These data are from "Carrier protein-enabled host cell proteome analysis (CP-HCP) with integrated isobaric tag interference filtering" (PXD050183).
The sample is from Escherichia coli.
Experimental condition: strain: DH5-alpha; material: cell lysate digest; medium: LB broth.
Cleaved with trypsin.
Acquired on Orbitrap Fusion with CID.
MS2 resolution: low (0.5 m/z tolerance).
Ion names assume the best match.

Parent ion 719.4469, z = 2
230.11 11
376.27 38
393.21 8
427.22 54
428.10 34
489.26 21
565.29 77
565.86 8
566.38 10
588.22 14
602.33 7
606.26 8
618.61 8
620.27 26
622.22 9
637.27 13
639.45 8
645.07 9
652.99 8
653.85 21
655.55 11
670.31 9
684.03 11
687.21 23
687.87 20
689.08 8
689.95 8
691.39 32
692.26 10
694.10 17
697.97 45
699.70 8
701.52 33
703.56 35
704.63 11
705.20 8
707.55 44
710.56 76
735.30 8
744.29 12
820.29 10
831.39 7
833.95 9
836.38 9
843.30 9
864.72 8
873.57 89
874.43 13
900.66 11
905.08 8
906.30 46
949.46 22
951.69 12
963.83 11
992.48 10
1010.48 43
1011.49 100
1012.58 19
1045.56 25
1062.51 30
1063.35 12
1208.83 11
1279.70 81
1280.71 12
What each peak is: y1+ at 376.27 | y2+ at 489.26 | y3+ at 602.33 | y4+ at 703.56 | y6+ at 873.57 | y8+ at 1045.56 | b1+ at 393.21 | b3+ at 565.29 | b4+ at 622.22 | b5+ at 735.30 | b6+ at 836.38 | b7+ at 949.46 | b8+ at 1062.51 | p-H2O++ at 710.56 | y4+ iso1 at 704.63 | y6+ iso1 at 874.43 | b8+ iso1 at 1063.35
Proposed peptide: [TMT6plex]-YGDGITLIK[TMT6plex] (confidence 0.99)
PTMs: a TMT 6/10/11-plex tag on the N-terminus and a TMT 6/10/11-plex tag on K9
Formula: C61[13C]8H114N12[15N]2O18
Theoretical neutral mass: 1436.8645 Da
Backbone bonds with an ion: 7 of 8
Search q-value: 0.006
From protein: Transcriptional regulatory protein RcsB (rcsB, P69409)
Organism: Escherichia coli
Stretches of unproven order: G2-D3